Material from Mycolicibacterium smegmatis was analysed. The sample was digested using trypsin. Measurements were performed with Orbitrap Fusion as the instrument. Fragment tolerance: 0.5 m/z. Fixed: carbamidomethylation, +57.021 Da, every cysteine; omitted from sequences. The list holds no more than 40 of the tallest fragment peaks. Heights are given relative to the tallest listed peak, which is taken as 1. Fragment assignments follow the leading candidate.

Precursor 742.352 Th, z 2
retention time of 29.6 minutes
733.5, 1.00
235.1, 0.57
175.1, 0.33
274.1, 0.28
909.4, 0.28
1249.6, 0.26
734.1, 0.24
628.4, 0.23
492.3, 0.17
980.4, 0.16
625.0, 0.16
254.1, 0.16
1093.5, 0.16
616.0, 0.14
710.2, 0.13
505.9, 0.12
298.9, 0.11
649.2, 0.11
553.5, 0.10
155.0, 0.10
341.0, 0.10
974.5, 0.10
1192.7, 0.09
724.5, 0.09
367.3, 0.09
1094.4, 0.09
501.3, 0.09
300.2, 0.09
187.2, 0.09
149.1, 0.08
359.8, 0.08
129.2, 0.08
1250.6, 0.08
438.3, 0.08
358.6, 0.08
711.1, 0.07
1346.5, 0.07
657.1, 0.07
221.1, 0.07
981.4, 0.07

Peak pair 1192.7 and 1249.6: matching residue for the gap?
The peaks are 56.9 apart, matching glycine (G) with residue mass 57.0.

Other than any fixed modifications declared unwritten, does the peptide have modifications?
No.

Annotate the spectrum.
- y1, 175.1
- b2, 235.1
- b3-H2O, 274.1
- y4, 492.3
- prec-H2O++, 733.5
- prec-NH3++, 734.1
- y9, 909.4
- b11-H2O, 974.5
- y10, 980.4
- y10 M+1, 981.4
- y11, 1093.5
- y11 M+1, 1094.4
- y12, 1192.7
- y13, 1249.6
- y13 M+1, 1250.6
- y14, 1346.5

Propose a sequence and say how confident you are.
HPGVLAGSASDMADR (confidence 0.99)

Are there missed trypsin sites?
Missed cleavages: none.

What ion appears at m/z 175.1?
It is y1 at m/z 175.1: the last residue (R), charge 1+.

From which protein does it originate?
Luciferase-like domain-containing protein (MSMEG_5592, A0R3T9), residues 228 to 242 (shared; other genes: 1).